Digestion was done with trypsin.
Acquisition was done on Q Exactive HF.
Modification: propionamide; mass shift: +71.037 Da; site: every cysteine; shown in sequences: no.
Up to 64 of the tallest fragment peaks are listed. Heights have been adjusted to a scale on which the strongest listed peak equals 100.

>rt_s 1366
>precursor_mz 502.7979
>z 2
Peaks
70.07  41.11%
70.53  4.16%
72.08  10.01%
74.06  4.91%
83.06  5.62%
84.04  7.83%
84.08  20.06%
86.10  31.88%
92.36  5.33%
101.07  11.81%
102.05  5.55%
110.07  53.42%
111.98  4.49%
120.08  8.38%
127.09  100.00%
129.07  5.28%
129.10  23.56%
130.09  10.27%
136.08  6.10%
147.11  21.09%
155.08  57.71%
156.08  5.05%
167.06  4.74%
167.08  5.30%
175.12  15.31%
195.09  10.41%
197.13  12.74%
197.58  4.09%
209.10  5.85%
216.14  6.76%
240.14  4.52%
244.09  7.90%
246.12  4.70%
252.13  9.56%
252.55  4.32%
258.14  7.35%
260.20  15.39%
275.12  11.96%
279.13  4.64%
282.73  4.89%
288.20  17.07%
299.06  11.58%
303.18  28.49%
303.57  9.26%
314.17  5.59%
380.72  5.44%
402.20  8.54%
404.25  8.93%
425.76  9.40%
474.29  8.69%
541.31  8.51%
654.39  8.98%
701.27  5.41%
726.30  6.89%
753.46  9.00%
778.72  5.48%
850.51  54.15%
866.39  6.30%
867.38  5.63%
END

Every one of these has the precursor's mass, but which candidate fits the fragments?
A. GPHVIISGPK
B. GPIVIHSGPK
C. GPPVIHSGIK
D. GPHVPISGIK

GPPVIHSGIK (C). Matched b and y fragment ions: 5 for A, 5 for B, 11 for C and 7 for D.

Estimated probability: 0.99
Peak labels: y(1) at 147.11; y(2) at 260.20; y(4) at 404.25; y(5) at 541.31; y(6) at 654.39; y(7) at 753.46; y(8) at 850.51; y(8)^2+ at 425.76; y(9)^2+ at 474.29; b(2) at 155.08; b(3) at 252.13; y(1)-H2O at 129.10; y(1)-NH3 at 130.09; a(2) at 127.09; int. PV at 197.13; immonium P at 70.07; immonium V at 72.08; immonium K-NH3 at 84.08; immonium L/I at 86.10; immonium H at 110.07